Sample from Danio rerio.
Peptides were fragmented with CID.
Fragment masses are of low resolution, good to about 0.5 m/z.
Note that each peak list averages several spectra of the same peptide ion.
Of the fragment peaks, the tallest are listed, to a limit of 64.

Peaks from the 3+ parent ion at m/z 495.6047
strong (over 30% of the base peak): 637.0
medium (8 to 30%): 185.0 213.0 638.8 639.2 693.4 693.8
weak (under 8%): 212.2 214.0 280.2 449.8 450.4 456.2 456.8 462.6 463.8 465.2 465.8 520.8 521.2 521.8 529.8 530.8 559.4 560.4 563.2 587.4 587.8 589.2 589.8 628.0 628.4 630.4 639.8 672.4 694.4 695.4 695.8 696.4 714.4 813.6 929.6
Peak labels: 637.0 (y10++), 693.4 (y11++), 185.0 (a2+), 213.0 (b2+), 587.4 (y9++), 529.8 (y8++), 559.4 (y4+), 520.8 (y8-H2O++), 456.2 (y7-H2O++), 465.2 (y7++), 560.4 (y4+ 13C)
Assignment: VLVDEEKLPWEK, 99%
Modifications: none
Molecular formula: C69H109N15O21
Share of listed intensity explained: 65%
Cleavages seen: 6 of 11